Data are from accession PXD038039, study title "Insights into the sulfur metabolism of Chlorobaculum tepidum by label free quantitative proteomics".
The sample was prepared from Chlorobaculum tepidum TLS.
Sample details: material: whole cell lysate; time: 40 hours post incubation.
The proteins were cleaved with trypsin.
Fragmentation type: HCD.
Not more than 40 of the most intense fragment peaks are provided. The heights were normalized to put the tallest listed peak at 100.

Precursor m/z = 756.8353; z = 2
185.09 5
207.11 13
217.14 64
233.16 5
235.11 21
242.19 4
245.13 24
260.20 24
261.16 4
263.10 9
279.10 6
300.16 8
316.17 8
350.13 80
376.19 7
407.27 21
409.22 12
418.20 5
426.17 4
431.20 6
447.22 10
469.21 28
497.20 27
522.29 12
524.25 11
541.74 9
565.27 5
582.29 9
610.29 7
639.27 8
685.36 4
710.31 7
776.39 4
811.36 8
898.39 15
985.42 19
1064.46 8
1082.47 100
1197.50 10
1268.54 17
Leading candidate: MLADPSSTADDFSR
Certainty: 99%
Mods: none; Calculated mass: 1511.6562 Da; Share of listed intensity explained: 72%; Bond coverage: 10 of 13; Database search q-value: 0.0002
Peak annotations: y3 (409.22) | y4 (524.25) | y5 (639.27) | y6 (710.31) | y7 (811.36) | y8 (898.39) | y9 (985.42) | y10 (1082.47) | y10^2 (541.74) | y11 (1197.50) | y12 (1268.54) | b2 (245.13) | b3 (316.17) | b4 (431.20) | y10-18 (1064.46) | a2 (217.14) | PS internal (185.09) | FS-28 internal (207.11) | FS internal (235.11) | DF internal (263.10) | LAD internal (300.16) | DFS internal (350.13)